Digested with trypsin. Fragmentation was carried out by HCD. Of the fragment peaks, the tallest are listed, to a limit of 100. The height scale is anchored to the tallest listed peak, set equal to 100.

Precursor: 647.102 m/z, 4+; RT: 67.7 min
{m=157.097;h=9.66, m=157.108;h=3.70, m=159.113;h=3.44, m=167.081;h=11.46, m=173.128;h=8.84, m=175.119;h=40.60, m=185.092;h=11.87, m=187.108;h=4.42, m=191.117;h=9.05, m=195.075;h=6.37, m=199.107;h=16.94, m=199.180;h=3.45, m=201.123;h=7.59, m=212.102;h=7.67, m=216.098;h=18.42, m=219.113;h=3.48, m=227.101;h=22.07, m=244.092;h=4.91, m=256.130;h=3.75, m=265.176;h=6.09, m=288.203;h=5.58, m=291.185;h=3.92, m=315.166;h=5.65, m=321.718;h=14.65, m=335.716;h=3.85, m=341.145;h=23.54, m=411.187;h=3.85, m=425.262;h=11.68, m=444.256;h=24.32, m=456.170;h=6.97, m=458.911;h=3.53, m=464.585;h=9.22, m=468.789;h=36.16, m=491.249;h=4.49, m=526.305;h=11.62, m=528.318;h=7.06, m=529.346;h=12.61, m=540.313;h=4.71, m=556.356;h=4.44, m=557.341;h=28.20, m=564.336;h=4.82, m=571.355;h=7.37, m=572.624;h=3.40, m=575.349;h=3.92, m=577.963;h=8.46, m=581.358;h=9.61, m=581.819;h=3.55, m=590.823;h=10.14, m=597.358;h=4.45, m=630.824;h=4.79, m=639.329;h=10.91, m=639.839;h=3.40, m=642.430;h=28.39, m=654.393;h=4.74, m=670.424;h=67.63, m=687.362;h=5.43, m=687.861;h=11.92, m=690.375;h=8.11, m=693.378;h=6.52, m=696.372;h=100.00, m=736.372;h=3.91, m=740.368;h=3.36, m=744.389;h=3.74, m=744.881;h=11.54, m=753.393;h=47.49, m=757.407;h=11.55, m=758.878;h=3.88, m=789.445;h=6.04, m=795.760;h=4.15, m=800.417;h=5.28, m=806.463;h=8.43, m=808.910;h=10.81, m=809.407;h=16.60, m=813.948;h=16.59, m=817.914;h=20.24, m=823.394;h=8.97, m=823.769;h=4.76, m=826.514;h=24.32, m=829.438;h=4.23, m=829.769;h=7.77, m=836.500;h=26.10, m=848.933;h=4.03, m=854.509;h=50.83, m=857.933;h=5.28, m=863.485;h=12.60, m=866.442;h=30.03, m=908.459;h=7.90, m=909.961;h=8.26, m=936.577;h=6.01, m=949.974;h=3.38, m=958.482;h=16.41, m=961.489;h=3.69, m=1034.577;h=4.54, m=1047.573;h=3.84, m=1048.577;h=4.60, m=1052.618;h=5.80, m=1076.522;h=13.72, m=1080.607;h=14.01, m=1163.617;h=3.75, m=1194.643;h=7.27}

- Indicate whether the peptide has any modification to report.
  The answer is no.

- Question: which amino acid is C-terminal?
  Arginine [R].

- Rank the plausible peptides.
  VTSRIIPSPENPNEDILERHIR - 99%

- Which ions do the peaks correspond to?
  175.119 = y1, 288.203 = y2, 425.262 = y3, 581.358 = y4, 291.185 = y4++, 936.577 = y7, 468.789 = y7++, 526.305 = y8++, 590.823 = y9++, 696.372 = y11++, 464.585 = y11+++, 753.393 = y12++, 817.914 = y13++, 866.442 = y14++, 577.963 = y14+++, 909.961 = y15++, 958.482 = y16++, 639.329 = y16+++, 795.760 = y20+++, 829.438 = y21+++, 201.123 = b2, 444.256 = b4, 557.341 = b5, 670.424 = b6, 335.716 = b6++, 854.509 = b8, 1080.607 = b10, 1194.643 = b11, 157.108 = y1-H2O, 564.336 = y4-NH3, 693.378 = y5-NH3, 806.463 = y6-NH3, 1034.577 = y8-NH3, 1163.617 = y9-NH3, 581.819 = y9-H2O++, 687.362 = y11-H2O++, 687.861 = y11-NH3++, 744.389 = y12-H2O++, 744.881 = y12-NH3++, 808.910 = y13-H2O++, 809.407 = y13-NH3++, 857.933 = y14-NH3++, 949.974 = y16-NH3++, 540.313 = b5-NH3, 836.500 = b8-H2O, 173.128 = a2, 529.346 = a5, 642.430 = a6, 826.514 = a8, 157.097 = PS-CO internal, 167.081 = PS-H2O internal, 185.092 = PS internal, 199.107 = PE-CO internal, 212.102 = NP internal, 216.098 = EN-CO internal, 227.101 = PE internal, 244.092 = EN internal, 341.145 = PEN internal, 411.187 = PSPE internal, 456.170 = PNED internal, 829.769 = y21+++ iso1

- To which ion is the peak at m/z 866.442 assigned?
  The ion y14++ gives the peak at m/z 866.442; it corresponds to the last 14 residues (PENPNEDILERHIR), charge 2+.

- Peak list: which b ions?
  b2, b4, b5, b6, b8, b10 and b11.